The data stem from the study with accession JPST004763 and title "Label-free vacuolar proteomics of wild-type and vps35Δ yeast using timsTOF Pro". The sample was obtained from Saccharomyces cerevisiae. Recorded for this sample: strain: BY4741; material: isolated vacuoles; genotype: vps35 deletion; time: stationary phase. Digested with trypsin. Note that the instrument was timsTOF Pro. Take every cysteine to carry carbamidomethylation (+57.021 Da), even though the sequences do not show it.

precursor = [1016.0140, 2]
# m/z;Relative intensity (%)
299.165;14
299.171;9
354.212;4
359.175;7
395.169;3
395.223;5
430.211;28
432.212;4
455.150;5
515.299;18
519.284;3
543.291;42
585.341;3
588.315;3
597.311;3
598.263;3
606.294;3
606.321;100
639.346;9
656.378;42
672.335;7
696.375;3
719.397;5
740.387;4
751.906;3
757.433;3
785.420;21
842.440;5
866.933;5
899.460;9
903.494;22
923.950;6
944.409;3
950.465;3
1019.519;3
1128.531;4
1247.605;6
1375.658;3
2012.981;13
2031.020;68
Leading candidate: ALNMLLEGGNDPSLPNTFK
Confidence: 99%
Theoretical neutral mass: 2030.0143 Da | Error: -0.4 ppm | Explained intensity: 81% | From protein: Serine/threonine-protein kinase TOR1 (TOR1, P35169) | Precursor neutral mass: 2030.013 Da
Peak identities: 395.223: y3 +TFK, 606.321: y5 +PN, 719.397: y6 +L, 903.494: y8 +PS, 1375.658: y13, 866.933: y16++ +MLL, 923.950: y17++ +N, 299.171: b3 +ALN, 430.211: b4 +M, 543.291: b5 +L, 656.378: b6 +L, 785.420: b7 +E, 842.440: b8 +G, 899.460: b9 +G, 1128.531: b11 +ND, 588.315: y5-H2O, 639.346: b6-NH3, 515.299: a5, 2031.020: prec, 359.175: int(LNM)